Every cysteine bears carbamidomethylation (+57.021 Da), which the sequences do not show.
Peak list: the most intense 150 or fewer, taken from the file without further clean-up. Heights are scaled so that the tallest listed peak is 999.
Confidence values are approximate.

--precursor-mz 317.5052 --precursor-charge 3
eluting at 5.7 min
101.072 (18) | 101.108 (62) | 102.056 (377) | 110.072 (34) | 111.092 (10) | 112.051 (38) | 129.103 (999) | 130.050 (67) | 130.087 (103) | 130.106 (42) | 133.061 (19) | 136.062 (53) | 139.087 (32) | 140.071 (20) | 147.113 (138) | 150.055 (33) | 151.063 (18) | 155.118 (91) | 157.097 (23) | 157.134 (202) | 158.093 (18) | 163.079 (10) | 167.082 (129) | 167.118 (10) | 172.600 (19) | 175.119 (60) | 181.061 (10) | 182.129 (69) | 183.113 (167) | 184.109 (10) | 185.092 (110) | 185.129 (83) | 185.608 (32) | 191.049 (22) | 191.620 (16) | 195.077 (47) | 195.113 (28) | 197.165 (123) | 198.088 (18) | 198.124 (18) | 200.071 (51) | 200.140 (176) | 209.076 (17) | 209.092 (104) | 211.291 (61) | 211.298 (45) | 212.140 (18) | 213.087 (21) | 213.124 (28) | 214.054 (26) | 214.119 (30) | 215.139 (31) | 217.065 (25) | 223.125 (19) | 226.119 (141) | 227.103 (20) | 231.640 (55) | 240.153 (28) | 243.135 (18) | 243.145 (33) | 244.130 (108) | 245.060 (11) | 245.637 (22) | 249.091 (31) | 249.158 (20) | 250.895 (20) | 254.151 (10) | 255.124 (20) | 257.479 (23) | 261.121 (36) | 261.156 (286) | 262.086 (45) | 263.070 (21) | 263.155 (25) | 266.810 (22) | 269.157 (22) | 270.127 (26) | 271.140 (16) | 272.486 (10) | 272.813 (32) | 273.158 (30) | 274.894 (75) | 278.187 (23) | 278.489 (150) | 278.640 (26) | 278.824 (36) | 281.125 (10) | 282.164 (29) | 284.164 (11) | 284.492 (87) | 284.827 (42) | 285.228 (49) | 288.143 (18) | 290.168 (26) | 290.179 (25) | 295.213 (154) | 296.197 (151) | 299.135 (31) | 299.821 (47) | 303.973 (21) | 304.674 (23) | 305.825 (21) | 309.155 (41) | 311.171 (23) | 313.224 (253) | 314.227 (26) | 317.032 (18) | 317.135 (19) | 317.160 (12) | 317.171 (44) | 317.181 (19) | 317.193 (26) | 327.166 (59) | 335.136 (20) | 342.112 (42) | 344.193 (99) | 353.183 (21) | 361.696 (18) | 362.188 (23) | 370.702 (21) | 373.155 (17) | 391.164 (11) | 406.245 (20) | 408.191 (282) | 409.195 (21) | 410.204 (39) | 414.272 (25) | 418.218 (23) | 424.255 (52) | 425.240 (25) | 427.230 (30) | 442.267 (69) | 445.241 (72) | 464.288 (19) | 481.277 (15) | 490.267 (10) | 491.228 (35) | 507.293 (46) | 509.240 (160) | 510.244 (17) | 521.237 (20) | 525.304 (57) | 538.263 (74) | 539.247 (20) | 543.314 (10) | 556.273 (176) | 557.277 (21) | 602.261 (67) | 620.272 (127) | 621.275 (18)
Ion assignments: 147.113: y1, 261.156: y2, 408.191: y3, 509.240: y4, 255.124: y4 2+, 200.140: b2, 313.224: b3, 442.267: b4, 543.314: b5, 129.103: y1-H2O, 130.087: y1-NH3, 243.145: y2-H2O, 244.130: y2-NH3, 344.193: y3-CH4SO, 391.164: y3-NH3, 445.241: y4-CH4SO, 491.228: y4-H2O, 223.125: y4-CH4SO 2+, 620.272: y5-H2O, 182.129: b2-H2O, 183.113: b2-NH3, 295.213: b3-H2O, 296.197: b3-NH3, 424.255: b4-H2O, 425.240: b4-NH3, 213.124: b4-NH3 2+, 525.304: b5-H2O, 263.155: b5-H2O 2+, 101.108: a1, 285.228: a3, 414.272: a4, 102.056: Imm-E, 130.106: y1-H2O 13C, 314.227: b3 13C, 409.195: y3 13C, 510.244: y4 13C, 621.275: y5-H2O 13C
Interpretation: KALETM(+15.99)NK [0.99]
Modifications: oxidation on M6
Molecular formula: C39H71N11O14S
Mass error: +3.7 ppm
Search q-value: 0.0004
Observed mass: 949.494 Da

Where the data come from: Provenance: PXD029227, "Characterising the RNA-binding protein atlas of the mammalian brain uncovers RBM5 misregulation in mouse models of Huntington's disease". Source organism: Mus musculus. The sample: material: brain hemisphere dissociated cells; genotype: wild type (R6/2 littermate); treatment: UV cross-linked (254 nm); extract: oligo(dT) pull-down of RNA-bound peptides; method: Q Exactive HF, C18 nanoLC, DDA. Proteolysis was carried out with trypsin. Fragmentation | HCD.